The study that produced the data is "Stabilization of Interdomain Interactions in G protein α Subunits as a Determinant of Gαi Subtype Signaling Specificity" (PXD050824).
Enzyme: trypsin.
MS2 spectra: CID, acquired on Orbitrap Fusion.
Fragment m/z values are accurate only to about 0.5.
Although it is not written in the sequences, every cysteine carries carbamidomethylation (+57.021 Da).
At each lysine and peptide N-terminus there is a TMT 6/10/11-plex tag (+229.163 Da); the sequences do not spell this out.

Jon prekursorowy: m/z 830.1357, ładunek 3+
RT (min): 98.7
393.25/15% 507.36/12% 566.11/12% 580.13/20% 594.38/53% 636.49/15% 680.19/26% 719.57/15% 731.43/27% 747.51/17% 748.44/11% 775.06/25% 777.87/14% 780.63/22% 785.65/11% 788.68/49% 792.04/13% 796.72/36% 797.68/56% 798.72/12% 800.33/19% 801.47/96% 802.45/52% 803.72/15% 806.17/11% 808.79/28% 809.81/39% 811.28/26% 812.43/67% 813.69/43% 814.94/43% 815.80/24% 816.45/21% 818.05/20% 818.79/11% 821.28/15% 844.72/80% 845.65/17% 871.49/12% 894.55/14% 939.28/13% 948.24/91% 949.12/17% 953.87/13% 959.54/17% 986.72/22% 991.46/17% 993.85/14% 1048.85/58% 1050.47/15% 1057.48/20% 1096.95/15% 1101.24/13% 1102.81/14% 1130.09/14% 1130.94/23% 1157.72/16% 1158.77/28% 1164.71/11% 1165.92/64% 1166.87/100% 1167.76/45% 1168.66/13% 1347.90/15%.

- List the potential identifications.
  {"YNSPPTQLSLKPNSQSLR": "99%"}

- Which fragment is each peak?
  393.25 [b1], 507.36 [b2], 580.13 [y8 2+], 594.38 [b3], 636.49 [y9 2+], 680.19 [y10 2+], 801.47 [y7], 802.45 [y7 isotope], 844.72 [b11 2+], 871.49 [b6-H2O], 939.28 [y15-H2O 2+], 948.24 [y15 2+], 993.85 [b14 2+], 1048.85 [y17 2+], 1101.24 [b16 2+], 1157.72 [b17 2+], 1158.77 [y8]